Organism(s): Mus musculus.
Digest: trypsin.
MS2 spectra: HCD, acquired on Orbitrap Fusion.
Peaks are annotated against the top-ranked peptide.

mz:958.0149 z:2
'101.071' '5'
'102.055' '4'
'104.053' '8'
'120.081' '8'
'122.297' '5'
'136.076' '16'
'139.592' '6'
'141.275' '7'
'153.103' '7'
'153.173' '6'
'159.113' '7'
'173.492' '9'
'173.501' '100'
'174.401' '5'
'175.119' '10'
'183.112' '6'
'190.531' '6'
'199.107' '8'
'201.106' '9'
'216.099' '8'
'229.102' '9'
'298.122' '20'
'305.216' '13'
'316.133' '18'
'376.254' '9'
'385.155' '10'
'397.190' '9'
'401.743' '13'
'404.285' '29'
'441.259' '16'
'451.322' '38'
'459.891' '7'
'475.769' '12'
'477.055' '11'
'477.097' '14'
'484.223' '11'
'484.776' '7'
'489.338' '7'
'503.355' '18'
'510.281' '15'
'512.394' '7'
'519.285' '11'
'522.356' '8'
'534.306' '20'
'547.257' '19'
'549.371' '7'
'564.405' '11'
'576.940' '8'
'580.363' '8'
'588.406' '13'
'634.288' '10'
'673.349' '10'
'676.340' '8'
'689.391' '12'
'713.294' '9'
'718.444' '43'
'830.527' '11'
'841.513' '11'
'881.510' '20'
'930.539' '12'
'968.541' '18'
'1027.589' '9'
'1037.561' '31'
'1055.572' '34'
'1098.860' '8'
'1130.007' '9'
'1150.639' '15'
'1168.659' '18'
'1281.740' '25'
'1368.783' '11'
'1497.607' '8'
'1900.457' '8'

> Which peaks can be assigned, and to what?
547.257: y5+, 634.288: y6+ +S, 404.285: b1+ +[TMTpro]-V, 503.355: b2+ +V, 718.444: b4+ +SQ, 881.510: b5+ +Y, 968.541: b6+ +S, 1055.572: b7+ +S, 1168.659: b8+ +L, 1281.740: b9+ +L, 1368.783: b10+ +S, 1037.561: b7-H2O+, 1150.639: b8-H2O+, 298.122: internal SPM-H2O, 316.133: internal SPM, 101.071: imm(Q), 104.053: imm(M), 136.076: imm(Y), 305.216: intact tag

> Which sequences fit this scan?
1. [TMTpro]-VVSQYSSLLSPMSVN, 0.99

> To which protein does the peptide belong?
T-complex protein 1 subunit delta (Cct4, P80315), residues 175 to 189.

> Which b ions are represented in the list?
b1, b2, b4, b5, b6, b7, b8, b9 and b10.

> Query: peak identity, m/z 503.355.
Assignment for m/z 503.355: b2+, i.e. the first 2 residues (VV), charge 1+.

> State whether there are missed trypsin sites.
Zero missed sites.